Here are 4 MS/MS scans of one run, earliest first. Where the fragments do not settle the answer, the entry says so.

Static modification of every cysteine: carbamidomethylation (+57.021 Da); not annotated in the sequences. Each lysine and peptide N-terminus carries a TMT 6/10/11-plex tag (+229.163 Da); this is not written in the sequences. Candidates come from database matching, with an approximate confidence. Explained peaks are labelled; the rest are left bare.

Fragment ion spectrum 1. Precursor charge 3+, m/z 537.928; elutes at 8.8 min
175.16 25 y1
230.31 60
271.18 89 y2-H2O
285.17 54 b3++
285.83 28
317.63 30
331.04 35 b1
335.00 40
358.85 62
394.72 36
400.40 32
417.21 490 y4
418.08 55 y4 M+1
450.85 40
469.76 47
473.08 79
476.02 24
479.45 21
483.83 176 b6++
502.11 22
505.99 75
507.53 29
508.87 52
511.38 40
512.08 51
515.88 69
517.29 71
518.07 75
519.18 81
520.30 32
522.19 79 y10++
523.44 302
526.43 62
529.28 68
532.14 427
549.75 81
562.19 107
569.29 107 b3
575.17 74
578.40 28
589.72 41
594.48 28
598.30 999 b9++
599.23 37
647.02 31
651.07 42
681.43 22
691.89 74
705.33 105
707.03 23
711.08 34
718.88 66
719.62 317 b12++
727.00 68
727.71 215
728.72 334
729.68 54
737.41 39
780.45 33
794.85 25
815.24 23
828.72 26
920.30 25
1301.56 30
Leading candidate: TTHFVEGGDAGNR + a sodium ion in place of a proton (+21.982 Da) (site open)
Reliability: fairly high, 90%

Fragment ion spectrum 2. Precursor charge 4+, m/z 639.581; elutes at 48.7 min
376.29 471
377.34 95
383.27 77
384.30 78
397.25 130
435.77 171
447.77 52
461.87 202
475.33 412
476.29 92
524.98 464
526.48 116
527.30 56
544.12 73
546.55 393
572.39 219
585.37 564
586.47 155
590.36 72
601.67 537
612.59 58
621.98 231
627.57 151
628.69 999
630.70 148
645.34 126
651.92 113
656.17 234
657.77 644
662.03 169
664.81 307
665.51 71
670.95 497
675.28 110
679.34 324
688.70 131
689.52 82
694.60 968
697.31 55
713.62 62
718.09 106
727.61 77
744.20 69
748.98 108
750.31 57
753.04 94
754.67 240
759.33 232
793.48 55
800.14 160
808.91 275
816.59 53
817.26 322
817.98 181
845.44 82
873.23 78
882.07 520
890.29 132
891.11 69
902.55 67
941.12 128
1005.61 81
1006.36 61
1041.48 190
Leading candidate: unidentified

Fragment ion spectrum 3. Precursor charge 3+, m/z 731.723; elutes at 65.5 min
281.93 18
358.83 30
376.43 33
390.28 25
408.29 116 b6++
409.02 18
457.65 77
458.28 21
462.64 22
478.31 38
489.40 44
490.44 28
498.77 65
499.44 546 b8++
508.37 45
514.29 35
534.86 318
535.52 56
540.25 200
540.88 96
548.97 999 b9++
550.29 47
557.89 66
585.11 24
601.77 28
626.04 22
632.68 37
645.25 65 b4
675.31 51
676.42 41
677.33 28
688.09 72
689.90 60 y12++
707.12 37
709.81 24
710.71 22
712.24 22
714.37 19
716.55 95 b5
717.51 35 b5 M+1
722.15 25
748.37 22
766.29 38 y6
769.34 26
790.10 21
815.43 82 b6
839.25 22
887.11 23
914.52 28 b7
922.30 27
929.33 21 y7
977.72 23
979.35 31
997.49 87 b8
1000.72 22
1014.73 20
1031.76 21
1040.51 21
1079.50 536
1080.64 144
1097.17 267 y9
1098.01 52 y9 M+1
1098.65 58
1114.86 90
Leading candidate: TVTNAVVT[Dehydrated]VPAYFNDSQR
Reliability: medium, 65%

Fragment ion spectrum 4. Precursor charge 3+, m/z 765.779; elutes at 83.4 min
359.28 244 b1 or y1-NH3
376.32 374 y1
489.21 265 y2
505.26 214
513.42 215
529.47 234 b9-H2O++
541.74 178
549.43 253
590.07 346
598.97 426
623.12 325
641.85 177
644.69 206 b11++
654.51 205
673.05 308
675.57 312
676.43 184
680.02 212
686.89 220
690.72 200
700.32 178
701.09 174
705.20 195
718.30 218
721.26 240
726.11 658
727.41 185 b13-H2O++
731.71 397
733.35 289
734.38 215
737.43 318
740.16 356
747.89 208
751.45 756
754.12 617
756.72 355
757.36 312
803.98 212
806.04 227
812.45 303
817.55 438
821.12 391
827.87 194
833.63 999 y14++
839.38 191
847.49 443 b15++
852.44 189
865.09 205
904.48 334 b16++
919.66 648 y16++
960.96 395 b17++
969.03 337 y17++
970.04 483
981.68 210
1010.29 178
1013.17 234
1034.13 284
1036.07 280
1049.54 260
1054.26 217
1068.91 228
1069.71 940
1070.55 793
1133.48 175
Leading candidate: EVGDGTTSVVIIAAELLK + a sodium ion in place of a proton (+21.982 Da) (site open)
Reliability: very low, 20%
Alternative assignments: ENEELTEKMKK [very low, 10%]

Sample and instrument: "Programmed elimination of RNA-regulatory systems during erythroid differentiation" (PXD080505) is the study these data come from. Species in the dataset: Homo sapiens and Mus musculus. The study asks how the CTLH (GID) ubiquitin ligase complex, directed by YPEL5, eliminates RNA-regulatory proteins during late erythropoiesis. These runs are the 12 basic reversed-phase fractions of one TMT-multiplexed proteomics experiment on sorted blood reticulocytes, apparently comparing mice deficient in UBE2H or MAEA (CTLH pathway components) with controls. Experimental condition: material: sorted blood reticulocytes; method: TMT multiplexed, SPS-MS3 with FAIMS; fraction: BPRP fraction 09. Digestion of the proteins employed trypsin. Peptide fragmentation: CID. MS2 resolution: low (0.5 m/z tolerance).